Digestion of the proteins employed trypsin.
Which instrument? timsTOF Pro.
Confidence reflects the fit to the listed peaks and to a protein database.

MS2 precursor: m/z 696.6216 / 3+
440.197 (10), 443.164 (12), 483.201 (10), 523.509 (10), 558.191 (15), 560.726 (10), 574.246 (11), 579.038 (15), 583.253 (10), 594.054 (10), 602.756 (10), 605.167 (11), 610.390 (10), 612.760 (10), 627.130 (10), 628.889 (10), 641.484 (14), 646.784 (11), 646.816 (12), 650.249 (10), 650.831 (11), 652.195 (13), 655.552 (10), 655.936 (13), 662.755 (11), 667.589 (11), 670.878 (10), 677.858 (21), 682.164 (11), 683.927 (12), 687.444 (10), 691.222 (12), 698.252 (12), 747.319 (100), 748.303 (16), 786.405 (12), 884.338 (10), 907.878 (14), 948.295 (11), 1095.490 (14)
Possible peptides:
1. SWEEHNTPLSC(cam)PEC(cam)WR (60%)
Precursor neutral mass: 2086.843 Da
Peak identities:
mz,ion
602.756,y9²⁺
662.755,b11-NH3²⁺
747.319,y5
884.338,b7
907.878,y14²⁺